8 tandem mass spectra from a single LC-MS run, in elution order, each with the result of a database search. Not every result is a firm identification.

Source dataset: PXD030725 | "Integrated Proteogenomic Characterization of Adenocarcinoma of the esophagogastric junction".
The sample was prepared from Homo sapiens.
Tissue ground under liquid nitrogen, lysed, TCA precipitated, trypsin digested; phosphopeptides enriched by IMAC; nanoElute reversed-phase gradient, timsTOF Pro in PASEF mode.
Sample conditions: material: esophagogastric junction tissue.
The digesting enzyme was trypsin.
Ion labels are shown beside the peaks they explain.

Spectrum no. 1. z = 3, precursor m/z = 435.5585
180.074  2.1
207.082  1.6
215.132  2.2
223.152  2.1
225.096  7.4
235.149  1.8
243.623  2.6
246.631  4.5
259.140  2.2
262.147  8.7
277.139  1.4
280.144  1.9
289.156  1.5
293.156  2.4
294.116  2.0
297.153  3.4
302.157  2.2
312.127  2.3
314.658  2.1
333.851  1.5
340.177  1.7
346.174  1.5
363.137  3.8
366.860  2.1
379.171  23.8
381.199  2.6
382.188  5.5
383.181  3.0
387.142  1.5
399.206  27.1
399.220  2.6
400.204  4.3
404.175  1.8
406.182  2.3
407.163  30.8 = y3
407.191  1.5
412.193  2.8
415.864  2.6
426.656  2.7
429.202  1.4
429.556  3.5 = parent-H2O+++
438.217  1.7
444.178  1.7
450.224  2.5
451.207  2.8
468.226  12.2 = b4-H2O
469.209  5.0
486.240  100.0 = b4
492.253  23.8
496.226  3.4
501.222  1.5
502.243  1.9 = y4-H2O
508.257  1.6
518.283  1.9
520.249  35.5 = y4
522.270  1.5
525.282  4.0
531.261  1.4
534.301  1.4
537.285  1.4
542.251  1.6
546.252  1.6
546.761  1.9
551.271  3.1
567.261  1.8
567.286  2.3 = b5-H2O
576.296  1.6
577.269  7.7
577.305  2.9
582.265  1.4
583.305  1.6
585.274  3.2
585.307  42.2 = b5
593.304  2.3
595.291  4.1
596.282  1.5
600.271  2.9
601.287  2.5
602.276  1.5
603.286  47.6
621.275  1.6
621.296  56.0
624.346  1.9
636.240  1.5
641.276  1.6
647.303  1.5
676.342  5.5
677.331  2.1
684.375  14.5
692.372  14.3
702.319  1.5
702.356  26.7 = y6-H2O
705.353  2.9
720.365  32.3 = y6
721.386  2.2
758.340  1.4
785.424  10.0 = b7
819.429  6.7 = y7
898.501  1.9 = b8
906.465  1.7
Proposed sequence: GLEWVSLISWD (confidence 0.35); or something else (confidence 0.65)
Precursor neutral mass: 1303.654 Da

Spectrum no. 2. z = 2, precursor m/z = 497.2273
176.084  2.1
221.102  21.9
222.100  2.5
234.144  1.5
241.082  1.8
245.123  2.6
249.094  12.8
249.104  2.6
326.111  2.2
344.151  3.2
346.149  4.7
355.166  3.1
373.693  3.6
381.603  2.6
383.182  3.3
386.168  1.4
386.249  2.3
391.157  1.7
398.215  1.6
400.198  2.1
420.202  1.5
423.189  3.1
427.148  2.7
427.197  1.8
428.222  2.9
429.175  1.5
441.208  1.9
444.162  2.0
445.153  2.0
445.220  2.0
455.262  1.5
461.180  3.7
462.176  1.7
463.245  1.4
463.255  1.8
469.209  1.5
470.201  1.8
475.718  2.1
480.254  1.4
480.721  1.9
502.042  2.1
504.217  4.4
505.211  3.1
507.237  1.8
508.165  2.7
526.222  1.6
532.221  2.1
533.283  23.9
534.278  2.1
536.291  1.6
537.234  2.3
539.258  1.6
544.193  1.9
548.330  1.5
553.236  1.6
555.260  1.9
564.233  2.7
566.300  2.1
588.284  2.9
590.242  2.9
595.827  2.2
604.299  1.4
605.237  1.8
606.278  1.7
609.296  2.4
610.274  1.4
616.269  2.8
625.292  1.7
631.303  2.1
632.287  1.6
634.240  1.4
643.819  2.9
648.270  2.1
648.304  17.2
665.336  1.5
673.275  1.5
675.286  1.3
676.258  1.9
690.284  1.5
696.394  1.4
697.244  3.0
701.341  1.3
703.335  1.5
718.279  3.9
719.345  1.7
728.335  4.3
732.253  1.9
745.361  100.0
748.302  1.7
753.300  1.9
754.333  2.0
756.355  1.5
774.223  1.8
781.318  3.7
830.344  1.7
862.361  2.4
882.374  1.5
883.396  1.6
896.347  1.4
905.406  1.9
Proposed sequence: unidentified
Precursor neutral mass: 992.440 Da

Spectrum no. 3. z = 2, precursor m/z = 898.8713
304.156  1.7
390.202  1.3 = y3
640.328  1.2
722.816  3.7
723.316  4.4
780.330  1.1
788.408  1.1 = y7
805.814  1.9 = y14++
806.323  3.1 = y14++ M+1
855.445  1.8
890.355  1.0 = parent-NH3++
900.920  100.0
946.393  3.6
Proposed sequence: SVC[Carbamidomethyl]SDC[Carbamidomethyl]NGEGEVINEK (confidence 0.60); or something else (confidence 0.40)
Precursor neutral mass: 1795.728 Da

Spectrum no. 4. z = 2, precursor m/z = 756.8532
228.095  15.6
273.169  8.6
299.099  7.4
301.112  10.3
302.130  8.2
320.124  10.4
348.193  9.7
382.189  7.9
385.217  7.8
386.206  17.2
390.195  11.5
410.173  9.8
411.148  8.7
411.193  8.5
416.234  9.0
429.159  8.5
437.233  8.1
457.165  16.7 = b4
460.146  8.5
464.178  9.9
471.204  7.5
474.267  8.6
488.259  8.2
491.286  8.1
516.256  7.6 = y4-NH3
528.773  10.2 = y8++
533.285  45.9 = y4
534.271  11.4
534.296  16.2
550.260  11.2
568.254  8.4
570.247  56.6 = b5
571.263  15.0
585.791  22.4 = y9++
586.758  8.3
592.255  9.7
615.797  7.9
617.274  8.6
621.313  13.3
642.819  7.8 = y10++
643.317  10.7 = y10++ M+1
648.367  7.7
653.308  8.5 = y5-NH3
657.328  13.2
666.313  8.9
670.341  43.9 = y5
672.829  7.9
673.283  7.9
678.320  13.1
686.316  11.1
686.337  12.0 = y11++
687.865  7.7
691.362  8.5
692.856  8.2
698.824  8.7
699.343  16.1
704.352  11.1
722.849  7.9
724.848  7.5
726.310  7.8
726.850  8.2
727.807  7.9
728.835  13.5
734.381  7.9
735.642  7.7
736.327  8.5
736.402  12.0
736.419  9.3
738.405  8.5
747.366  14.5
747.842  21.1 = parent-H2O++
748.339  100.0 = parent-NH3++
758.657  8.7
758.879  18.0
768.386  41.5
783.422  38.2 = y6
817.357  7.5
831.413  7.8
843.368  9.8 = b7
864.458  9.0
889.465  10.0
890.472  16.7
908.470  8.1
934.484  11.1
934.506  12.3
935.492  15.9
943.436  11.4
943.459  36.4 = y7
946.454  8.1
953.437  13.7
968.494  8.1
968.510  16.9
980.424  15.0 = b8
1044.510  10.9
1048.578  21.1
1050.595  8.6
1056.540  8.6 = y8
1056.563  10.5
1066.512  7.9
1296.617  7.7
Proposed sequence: [Delta:H(2)C(2)]-DSNNLC[Carbamidomethyl]LHFNPR (confidence 0.80); or something else (confidence 0.20)
Precursor neutral mass: 1511.692 Da

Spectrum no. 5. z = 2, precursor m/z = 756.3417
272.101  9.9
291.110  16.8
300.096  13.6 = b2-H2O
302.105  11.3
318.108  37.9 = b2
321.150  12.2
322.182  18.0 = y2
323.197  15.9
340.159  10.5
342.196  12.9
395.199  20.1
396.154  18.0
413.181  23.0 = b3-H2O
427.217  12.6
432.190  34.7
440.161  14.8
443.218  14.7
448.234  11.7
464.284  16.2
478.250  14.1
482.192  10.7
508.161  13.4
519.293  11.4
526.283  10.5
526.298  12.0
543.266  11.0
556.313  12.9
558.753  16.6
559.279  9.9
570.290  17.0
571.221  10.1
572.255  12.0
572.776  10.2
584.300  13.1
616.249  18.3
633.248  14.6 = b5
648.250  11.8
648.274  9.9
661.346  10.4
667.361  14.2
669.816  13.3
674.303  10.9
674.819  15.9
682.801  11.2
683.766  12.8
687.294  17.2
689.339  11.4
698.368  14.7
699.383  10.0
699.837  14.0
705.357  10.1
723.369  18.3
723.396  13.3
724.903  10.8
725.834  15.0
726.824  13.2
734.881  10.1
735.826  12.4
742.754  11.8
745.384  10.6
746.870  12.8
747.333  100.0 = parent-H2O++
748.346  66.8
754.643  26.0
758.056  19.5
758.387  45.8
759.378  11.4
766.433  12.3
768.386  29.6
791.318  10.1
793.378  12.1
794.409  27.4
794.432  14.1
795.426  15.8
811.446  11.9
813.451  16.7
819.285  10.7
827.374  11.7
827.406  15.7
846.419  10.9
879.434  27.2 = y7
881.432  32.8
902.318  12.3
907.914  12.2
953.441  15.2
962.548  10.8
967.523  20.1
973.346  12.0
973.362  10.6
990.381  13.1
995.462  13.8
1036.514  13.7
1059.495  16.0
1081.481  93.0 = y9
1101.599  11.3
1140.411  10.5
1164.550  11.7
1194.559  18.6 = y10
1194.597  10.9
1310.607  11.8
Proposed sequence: W[Oxidation]DISDSDVQQFR (confidence 0.25); or something else (confidence 0.75)
Precursor neutral mass: 1510.669 Da

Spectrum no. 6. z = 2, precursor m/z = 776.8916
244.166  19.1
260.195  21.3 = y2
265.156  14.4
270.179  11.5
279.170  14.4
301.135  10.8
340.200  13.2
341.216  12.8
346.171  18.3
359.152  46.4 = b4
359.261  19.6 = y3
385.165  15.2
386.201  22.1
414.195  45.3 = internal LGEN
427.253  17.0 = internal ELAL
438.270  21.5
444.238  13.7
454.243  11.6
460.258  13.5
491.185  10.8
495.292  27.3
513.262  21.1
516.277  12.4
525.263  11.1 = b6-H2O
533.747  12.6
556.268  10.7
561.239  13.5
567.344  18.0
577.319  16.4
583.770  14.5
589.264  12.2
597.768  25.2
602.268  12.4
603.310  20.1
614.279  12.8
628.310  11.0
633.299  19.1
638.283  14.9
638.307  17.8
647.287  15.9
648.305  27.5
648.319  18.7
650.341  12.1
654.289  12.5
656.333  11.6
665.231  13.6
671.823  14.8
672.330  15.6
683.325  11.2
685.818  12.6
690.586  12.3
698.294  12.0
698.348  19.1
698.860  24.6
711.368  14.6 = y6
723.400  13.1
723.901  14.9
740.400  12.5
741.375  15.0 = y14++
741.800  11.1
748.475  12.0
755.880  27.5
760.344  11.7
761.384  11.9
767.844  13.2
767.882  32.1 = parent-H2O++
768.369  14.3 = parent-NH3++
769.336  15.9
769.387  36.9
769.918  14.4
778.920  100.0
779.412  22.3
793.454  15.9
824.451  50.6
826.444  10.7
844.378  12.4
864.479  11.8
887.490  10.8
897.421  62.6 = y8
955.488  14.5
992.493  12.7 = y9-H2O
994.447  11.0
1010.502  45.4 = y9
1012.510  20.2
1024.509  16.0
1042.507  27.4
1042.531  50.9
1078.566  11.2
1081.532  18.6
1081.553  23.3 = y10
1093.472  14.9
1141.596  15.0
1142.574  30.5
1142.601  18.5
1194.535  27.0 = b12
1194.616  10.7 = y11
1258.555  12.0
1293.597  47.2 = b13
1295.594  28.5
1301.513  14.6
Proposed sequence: ASAELALGENSEVLK and a sodium ion in place of a proton (+21.982 Da), position not fixed by the fragments (confidence 0.90)
Protein: Aspartate aminotransferase, mitochondrial (GOT2, P00505) | Location: 108-122 | Taxon: Homo sapiens | Precursor neutral mass: 1551.769 Da

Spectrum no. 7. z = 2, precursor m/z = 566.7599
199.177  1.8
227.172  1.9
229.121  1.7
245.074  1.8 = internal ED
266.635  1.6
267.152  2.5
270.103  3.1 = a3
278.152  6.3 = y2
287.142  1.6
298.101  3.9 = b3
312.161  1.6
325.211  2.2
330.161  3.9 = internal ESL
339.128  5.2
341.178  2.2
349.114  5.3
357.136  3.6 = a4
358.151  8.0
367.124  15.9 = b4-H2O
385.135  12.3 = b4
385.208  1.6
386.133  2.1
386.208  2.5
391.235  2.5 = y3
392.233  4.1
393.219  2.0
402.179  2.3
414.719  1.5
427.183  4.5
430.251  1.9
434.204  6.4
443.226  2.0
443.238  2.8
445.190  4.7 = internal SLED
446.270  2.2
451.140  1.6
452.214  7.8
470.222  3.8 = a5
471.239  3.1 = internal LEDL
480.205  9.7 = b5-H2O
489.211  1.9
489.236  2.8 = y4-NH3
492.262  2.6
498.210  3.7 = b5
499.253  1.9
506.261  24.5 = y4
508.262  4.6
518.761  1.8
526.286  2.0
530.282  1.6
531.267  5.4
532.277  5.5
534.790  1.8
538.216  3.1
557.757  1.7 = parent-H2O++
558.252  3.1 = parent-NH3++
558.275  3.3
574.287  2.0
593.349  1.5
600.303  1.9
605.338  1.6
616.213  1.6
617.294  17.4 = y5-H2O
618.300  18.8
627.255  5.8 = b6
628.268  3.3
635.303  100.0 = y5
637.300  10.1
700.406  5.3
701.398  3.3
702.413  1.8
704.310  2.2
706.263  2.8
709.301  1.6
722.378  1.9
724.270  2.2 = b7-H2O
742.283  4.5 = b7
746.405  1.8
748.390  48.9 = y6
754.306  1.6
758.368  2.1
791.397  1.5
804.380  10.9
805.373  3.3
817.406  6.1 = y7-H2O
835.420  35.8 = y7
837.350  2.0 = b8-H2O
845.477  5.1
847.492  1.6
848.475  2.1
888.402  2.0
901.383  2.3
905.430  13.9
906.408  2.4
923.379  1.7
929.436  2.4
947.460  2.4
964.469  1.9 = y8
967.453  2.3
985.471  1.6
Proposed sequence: [Glu->pyro-Glu]-EGESLEDLMK (confidence 0.75); or something else (confidence 0.25)
Precursor neutral mass: 1131.505 Da

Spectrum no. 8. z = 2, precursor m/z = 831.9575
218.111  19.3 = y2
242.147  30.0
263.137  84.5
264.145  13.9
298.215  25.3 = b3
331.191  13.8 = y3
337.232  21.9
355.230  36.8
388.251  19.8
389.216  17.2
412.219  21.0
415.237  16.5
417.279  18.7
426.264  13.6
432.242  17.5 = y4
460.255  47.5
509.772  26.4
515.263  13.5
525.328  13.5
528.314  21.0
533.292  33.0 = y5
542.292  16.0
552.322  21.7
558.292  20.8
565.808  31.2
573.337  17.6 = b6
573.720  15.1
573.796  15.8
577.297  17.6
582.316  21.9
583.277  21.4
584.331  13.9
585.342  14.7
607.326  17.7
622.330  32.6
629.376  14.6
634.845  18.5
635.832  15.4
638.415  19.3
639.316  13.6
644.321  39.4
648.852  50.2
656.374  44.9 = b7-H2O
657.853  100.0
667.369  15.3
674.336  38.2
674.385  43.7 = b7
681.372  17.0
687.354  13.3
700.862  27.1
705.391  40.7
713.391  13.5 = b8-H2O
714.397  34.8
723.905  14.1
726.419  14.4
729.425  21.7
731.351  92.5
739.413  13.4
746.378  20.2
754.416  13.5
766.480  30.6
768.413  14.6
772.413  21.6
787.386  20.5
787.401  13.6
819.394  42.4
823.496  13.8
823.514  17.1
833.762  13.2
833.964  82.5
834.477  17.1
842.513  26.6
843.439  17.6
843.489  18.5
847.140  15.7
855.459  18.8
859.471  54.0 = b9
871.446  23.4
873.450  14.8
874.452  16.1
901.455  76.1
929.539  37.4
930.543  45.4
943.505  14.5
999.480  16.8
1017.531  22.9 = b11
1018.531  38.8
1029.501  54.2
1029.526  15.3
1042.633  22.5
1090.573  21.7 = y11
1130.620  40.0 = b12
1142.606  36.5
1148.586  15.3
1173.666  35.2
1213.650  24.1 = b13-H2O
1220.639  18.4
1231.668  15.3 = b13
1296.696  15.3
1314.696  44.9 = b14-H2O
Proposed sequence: IAIFGATGQTGLTTLAQ (confidence 0.99)
Calculated monoisotopic mass: 1661.8988 Da | Intensity explained: 17% | Protein: Flavin reductase (NADPH) (BLVRB, P30043) | Location: 6-22 | Taxon: Homo sapiens | Precursor neutral mass: 1661.900 Da | Order not shown by the fragments: I1-I3, F4-A6, G8-Q9, T10-G11, A16-Q17